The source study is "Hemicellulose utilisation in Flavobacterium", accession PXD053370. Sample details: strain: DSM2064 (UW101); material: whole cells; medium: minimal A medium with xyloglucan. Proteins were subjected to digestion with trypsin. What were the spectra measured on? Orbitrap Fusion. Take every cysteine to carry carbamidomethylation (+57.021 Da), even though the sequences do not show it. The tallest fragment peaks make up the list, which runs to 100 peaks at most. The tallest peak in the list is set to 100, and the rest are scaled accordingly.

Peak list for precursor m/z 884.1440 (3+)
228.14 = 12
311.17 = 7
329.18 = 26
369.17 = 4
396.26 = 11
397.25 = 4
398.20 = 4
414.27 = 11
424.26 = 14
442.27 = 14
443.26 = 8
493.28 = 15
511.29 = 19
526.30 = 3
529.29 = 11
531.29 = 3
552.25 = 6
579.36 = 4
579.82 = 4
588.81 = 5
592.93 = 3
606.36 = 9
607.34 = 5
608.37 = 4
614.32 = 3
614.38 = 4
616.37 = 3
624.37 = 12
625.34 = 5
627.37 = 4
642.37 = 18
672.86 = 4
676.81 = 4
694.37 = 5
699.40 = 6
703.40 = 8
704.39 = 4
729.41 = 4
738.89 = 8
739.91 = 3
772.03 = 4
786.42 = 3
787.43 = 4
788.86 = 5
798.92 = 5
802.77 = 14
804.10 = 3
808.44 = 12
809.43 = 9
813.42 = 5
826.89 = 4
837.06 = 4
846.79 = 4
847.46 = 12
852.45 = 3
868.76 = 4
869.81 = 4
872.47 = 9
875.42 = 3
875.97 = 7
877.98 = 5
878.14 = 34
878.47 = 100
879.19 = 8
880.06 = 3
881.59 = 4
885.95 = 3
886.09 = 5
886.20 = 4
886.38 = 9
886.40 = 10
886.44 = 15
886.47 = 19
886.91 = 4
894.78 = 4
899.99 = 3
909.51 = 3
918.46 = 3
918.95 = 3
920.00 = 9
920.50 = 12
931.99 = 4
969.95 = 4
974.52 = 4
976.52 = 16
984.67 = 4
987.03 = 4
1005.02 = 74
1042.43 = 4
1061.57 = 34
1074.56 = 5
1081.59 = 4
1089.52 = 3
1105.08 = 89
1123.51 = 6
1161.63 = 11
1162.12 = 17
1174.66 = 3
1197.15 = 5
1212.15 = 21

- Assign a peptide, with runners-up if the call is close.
  - LNTLSLGNSGVHPSVINLMSELINK - almost certain, 99%

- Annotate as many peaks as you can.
  616.37 y5, 703.40 y6, 1061.57 y9, 531.29 y9^2+, 1174.66 y10, 729.41 y13^2+, 847.46 y15^2+, 875.97 y16^2+, 976.52 y18^2+, 1005.02 y19^2+, 1105.08 y21^2+, 1161.63 y22^2+, 1212.15 y23^2+, 808.44 y23^3+, 228.14 b2, 329.18 b3, 442.27 b4, 529.29 b5, 642.37 b6, 699.40 b7, 738.89 b15^2+, 852.45 b17^2+, 974.52 b19^2+, 311.17 b3-H2O, 424.26 b4-H2O, 511.29 b5-H2O, 624.37 b6-H2O, 588.81 b12-NH3^2+, 786.42 b16-H2O^2+, 899.99 b18-H2O^2+, 414.27 a4, 878.14 precursor-H2O^3+, 878.47 precursor-NH3^3+, 1162.12 y22^2+ M+1